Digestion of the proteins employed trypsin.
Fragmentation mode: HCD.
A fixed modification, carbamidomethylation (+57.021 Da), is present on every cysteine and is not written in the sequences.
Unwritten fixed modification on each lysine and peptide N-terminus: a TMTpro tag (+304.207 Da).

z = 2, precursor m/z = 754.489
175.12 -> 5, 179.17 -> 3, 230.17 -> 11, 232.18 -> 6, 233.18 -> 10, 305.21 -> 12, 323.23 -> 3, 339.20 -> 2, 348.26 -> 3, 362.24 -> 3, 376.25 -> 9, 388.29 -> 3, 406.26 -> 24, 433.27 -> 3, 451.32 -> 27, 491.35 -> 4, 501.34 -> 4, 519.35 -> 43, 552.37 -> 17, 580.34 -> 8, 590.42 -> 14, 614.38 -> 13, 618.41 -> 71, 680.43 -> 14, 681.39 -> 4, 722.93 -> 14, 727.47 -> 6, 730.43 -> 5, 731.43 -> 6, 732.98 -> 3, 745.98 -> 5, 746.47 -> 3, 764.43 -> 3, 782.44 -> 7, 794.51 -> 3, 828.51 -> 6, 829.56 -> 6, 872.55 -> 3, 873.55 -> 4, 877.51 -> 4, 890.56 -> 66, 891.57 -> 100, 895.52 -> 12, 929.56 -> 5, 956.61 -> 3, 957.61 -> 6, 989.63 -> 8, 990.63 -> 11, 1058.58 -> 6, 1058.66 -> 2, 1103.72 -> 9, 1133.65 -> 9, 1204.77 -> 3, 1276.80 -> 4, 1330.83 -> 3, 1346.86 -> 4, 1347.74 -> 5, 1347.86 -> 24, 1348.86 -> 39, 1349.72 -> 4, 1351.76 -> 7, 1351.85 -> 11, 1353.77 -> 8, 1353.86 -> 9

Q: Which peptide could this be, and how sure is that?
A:
* TLVPIQTK (almost certain)

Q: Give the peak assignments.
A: cleaved tag = 305.21; PIQ internal = 339.20; b1 = 406.26; y1 = 451.32; a2 = 491.35; b2-H2O = 501.34; b2 = 519.35; y2 = 552.37; a3 = 590.42; b3 = 618.41; y3 = 680.43; y5-H2O = 872.55; y5 = 890.56; b6 = 956.61; y6 = 989.63

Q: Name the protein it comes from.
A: Xaa-Pro aminopeptidase 1 (Xpnpep1, Q6P1B1), residues 563 to 570.

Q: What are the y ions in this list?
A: y1, y2, y3, y5 and y6.